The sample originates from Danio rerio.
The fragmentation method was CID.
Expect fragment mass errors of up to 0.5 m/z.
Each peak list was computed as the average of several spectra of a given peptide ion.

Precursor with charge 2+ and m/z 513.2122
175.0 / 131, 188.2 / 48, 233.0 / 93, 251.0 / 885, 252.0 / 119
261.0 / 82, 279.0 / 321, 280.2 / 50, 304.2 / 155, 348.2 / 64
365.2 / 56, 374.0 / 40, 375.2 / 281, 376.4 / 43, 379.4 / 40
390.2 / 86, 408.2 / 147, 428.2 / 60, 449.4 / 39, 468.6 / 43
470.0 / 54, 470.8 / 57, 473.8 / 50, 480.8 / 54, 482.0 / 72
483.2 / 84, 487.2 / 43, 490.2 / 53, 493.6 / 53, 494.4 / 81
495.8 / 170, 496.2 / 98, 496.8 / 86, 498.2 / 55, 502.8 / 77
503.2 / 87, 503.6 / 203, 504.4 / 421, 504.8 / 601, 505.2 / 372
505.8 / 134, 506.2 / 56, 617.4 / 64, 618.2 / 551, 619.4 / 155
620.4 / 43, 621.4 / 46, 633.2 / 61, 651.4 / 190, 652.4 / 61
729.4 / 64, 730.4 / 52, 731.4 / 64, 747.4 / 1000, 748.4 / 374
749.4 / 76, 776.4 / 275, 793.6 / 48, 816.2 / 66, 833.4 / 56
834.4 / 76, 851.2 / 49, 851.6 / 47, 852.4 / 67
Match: DYENEAER, 99%
Modifications: none
Monoisotopic mass: 1024.4098 Da
Cleavages seen: 5 of 7
Fragment annotation:
m/z 175.0: y1
m/z 304.2: y2
m/z 375.2: y3
m/z 618.2: y5
m/z 747.4: y6
m/z 279.0: b2
m/z 408.2: b3
m/z 651.4: b5
m/z 851.2: b7
m/z 487.2: y4-NH3
m/z 729.4: y6-H2O
m/z 261.0: b2-H2O
m/z 390.2: b3-H2O
m/z 633.2: b5-H2O
m/z 833.4: b7-H2O
m/z 834.4: b7-NH3
m/z 251.0: a2
m/z 376.4: y3 iso1
m/z 652.4: b5 iso1
m/z 748.4: y6 iso1